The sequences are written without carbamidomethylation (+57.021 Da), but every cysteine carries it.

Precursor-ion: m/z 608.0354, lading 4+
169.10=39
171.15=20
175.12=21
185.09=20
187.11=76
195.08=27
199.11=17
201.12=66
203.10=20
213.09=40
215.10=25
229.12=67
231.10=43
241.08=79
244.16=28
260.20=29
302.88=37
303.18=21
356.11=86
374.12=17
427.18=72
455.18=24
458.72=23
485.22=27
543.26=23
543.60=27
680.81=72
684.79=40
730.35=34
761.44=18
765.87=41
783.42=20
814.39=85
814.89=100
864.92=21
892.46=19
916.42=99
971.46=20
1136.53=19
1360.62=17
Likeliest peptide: EEDVVETPAVSHDEHTHQEIK (good)
Elemental formula: C102H157N29O40; Monoisotopic mass: 2428.1143 Da; Mass error: -0.7 ppm; Backbone bonds with an ion: 9 of 20; Protein's organism: Mus musculus; Measured neutral mass: 2428.112 Da
Peaks accounted for: a2 at 231.10, b2-H2O at 241.08, y2 at 260.20, b3-H2O at 356.11, b3 at 374.12, b4-H2O at 455.18, y14(3+) at 543.26, y14(3+) iso1 at 543.60, y11(2+) at 680.81, y12(2+) at 730.35, y13(2+) at 765.87, y14(2+) at 814.39, y14(2+) iso1 at 814.89, y15(2+) at 864.92, y7 at 892.46, y9 at 1136.53, y11 at 1360.62

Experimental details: The specimen is from Mus musculus. Experimental condition: treatment: anti-DBT antibody pull-down. Protein cleavage by trypsin. Instrument used: Q Exactive. Fragmentation used: HCD.